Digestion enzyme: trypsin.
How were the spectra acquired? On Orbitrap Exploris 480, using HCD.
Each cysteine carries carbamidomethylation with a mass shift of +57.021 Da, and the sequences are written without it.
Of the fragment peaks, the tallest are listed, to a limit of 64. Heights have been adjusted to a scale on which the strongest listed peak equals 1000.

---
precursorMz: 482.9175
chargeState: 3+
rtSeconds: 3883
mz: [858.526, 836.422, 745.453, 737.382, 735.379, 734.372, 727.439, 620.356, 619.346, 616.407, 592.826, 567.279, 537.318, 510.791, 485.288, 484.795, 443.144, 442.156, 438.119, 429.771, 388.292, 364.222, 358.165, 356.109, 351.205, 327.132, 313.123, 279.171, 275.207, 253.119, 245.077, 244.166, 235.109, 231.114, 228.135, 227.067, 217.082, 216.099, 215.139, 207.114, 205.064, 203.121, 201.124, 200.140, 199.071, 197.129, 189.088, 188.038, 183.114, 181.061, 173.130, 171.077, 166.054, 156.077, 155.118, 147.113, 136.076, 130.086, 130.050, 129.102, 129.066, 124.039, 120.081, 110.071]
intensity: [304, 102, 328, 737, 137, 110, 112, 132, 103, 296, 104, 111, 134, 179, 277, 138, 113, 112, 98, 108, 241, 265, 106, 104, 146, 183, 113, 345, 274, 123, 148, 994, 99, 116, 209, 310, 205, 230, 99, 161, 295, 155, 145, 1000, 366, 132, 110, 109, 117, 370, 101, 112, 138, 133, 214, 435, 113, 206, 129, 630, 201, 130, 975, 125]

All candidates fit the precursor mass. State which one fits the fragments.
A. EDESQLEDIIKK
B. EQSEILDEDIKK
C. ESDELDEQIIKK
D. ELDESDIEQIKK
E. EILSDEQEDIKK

A
Ion types: b and y; matched: 9 for A, 3 for B, 4 for C, 4 for D and 3 for E.

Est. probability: 99%
Fragment ions:
y1 +K: 147.11
y2 +K: 275.21
y3 +I: 388.29
y5 +DI: 616.41
y6 +E: 745.45
y7 +L: 858.53
y7++: 429.77
y9++ +SQ: 537.32
b2 +ED: 245.08
y1-H2O: 129.10
y1-NH3: 130.09
y6-H2O: 727.44
y6-H2O++: 364.22
y8-H2O++: 484.80
y8-NH3++: 485.29
y10-H2O++: 592.83
b2-H2O: 227.07
b3-H2O: 356.11
b4-H2O: 443.14
a2: 217.08
int(LED): 358.17